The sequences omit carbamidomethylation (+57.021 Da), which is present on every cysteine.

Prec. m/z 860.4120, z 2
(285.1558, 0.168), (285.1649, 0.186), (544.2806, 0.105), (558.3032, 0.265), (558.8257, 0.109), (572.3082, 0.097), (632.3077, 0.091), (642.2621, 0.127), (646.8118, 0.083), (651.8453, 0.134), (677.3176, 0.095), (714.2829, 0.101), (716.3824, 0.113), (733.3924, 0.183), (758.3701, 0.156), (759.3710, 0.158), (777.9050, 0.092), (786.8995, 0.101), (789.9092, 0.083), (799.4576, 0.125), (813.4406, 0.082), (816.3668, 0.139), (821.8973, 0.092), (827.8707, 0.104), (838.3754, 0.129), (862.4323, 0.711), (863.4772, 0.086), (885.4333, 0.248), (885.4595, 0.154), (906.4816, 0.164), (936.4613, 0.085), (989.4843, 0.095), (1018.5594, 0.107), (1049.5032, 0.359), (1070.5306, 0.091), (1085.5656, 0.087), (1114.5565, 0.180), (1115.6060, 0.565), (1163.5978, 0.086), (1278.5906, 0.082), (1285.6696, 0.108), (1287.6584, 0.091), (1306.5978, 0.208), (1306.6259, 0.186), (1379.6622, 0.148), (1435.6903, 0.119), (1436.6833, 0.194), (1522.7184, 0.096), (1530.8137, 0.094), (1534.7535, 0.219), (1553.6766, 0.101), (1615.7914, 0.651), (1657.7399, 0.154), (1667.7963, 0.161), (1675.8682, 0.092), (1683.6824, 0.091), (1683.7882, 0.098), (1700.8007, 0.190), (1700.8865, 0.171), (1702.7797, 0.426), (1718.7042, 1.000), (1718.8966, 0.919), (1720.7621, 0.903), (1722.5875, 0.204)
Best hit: NAVGTDLYQWDNVPK
P(correct): 55%
Peaks accounted for: b3 285.1558, y5 572.3082, y6 758.3701, y13-NH3²⁺ 759.3710, y8 1049.5032, y12 1435.6903, y12 13C 1436.6833, y13 1534.7535

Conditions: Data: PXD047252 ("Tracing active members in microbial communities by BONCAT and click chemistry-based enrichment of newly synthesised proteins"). The study's record names Saccharomyces cerevisiae and Escherichia coli str. K-12 substr. W3110. The sample: extract: newly synthesised protein eluate (amino acid-blocked streptavidin beads). The enzyme used for digestion was trypsin. Measured on Bruker Daltonics timsTOF series.